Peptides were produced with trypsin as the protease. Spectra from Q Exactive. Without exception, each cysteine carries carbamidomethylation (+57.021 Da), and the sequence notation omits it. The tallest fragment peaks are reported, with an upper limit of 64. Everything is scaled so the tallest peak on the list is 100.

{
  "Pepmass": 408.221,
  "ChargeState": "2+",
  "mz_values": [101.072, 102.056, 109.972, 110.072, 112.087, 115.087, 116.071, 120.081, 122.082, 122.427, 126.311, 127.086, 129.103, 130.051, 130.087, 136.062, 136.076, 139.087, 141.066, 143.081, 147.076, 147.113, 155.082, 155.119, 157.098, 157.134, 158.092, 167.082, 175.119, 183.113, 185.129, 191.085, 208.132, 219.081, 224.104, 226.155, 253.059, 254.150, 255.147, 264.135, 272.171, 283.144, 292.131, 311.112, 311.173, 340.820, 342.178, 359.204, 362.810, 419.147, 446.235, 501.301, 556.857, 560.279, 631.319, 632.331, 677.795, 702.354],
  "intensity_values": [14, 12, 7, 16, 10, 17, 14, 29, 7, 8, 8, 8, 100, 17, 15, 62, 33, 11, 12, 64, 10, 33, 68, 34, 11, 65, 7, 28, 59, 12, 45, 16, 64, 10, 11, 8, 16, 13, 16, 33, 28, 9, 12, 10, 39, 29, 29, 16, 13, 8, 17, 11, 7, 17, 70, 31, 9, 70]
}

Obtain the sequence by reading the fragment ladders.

The 2+ precursor ion, m/z 408.221, has neutral mass 814.427 Da.

y series (read from the C-terminus; start 19.018, water plus a proton):
y1 175.119: +156.101 = R
y3 359.204: +184.085 = tentatively P + S, order unknown
y4 446.235: +87.031 = S
y5 560.279: +114.044 = N
y6 631.319: +71.040 = A
y7 702.354: +71.035 = A
Between the last y ion and the whole peptide (MH+): 113.08 = L/I

That gives LAANS[184.085 Da]R; these steps do not settle the rest. Each L may be isoleucine.

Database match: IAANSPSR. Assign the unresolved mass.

184.085 = PS (calculated 184.085)
Peptide mass: 814.430 Da (calculated).

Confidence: confident, 99%
Peak identities: 112.087: immonium R-NH3, 157.134: a2, 158.092: y1-NH3, 175.119: y1, 185.129: b2, 342.178: y3-NH3, 359.204: y3, 446.235: y4, 560.279: y5, 631.319: y6, 702.354: y7